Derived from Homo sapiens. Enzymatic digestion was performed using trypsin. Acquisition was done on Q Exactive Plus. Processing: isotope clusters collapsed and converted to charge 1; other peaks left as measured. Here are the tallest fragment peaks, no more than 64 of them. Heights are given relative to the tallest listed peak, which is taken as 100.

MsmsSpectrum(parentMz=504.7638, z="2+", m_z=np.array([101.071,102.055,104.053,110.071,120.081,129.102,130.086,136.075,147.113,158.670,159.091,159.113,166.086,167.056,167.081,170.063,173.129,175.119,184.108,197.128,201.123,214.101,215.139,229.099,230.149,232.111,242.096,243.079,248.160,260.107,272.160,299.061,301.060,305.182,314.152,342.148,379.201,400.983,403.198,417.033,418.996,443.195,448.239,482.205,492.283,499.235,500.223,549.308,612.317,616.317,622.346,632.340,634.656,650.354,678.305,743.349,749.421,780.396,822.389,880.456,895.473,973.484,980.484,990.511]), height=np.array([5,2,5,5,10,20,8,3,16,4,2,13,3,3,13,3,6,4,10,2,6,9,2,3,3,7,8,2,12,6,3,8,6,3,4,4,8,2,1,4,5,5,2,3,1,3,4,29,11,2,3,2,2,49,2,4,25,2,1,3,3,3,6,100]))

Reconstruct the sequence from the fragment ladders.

With a charge of 2+, the precursor at m/z 504.7638 amounts to 1007.513 Da as a neutral molecule.

The y series goes from the C-terminus, and its starting value is water plus a proton (19.018):
y1 147.113: +128.095 = K
y2 248.160: +101.047 = T
y3 379.201: +131.041 = M
y4 492.283: +113.082 = L/I
y5 549.308: +57.025 = G
y6 650.354: +101.046 = T
y7 749.421: +99.067 = V
y8 880.456: +131.035 = M
From the last y ion to the whole peptide (MH+): 128.06 = Q

The matched sequence, QMVTGLMTK, has a theoretical mass of 1007.514 Da. These steps cannot tell L from I.

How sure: firm, 99%
Matched peaks:
- a1, 101.071
- M immonium, 104.053
- y1-H2O, 129.102
- y1-NH3, 130.086
- y1, 147.113
- int VT-CO, 173.129
- int VT, 201.123
- y2-H2O, 230.149
- a2, 232.111
- b2-H2O, 242.096
- b2-NH3, 243.079
- y2, 248.160
- b2, 260.107
- int TGL, 272.160
- b3-NH3, 342.148
- y3, 379.201
- int TGLM, 403.198
- b4-NH3, 443.195
- y4, 492.283
- b5-H2O, 499.235
- b5-NH3, 500.223
- y5, 549.308
- b6-H2O, 612.317
- y6-H2O, 632.340
- y6, 650.354
- b7-H2O, 743.349
- y7, 749.421
- y8, 880.456